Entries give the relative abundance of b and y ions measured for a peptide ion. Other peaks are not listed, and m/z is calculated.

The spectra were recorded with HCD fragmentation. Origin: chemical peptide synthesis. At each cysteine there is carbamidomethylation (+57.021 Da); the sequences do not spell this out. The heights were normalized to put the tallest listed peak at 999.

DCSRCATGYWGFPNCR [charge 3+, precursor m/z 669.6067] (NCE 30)
[175.119, 50] "y1"
[273.626, 200] "y4++"
[276.065, 20] "b2"
[335.150, 10] "y2"
[347.160, 60] "y5++"
[426.160, 20] "b7++"
[449.193, 60] "y3"
[454.671, 60] "b8++"
[468.711, 50] "y7++"
[536.203, 40] "b9++"
[546.245, 999] "y4"
[629.242, 100] "b10++"
[657.753, 150] "b11++"
[693.314, 230] "y5"
[731.287, 10] "b12++"
[750.335, 969] "y6"
[851.313, 80] "b7"
[866.378, 60] "y14++"
[908.335, 300] "b8"
[936.414, 310] "y7"
[1071.398, 509] "b9"
[1156.499, 20] "y9"
[1257.478, 30] "b10"
[1314.499, 90] "b11"
[1461.567, 20] "b12"

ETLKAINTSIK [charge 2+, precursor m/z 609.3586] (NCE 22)
[147.113, 330] "y1"
[231.098, 140] "b2"
[260.197, 130] "y2"
[344.182, 60] "b3"
[436.248, 40] "b8++"
[437.771, 250] "y8++"
[472.277, 50] "b4"
[494.314, 470] "y9++"
[543.314, 150] "b5"
[544.837, 420] "y10++"
[562.320, 210] "y5"
[656.398, 110] "b6"
[675.404, 420] "y6"
[746.441, 999] "y7"
[874.536, 529] "y8"
[958.520, 60] "b9"
[987.620, 110] "y9"
[1071.604, 180] "b10"

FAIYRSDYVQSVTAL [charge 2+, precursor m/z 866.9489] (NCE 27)
[132.102, 149] "y1"
[203.139, 244] "y2"
[219.113, 361] "b2"
[304.187, 276] "y3"
[332.197, 128] "b3"
[558.280, 223] "b9++"
[622.309, 414] "b10++"
[665.825, 489] "b11++"
[765.883, 542] "b13++"
[801.402, 266] "b14++"
[853.420, 266] "b7"
[1016.484, 542] "b8"
[1115.552, 978] "b9"
[1243.611, 999] "b10"
[1330.643, 404] "b11"
[1401.701, 213] "y12"
[1429.711, 595] "b12"

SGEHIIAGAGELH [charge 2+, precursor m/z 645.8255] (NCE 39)
[145.061, 20] "b2"
[156.077, 999] "y1"
[269.161, 230] "y2"
[274.103, 10] "b3"
[398.203, 20] "y3"
[411.162, 579] "b4"
[455.225, 60] "y4"
[509.277, 10] "y10++"
[524.246, 320] "b5"
[526.262, 30] "y5"
[583.283, 80] "y6"
[637.330, 90] "b6"
[654.321, 90] "y7"
[708.367, 50] "b7"
[765.389, 30] "b8"
[767.405, 80] "y8"
[836.426, 20] "b9"
[880.489, 20] "y9"
[893.448, 20] "b10"
[1022.490, 30] "b11"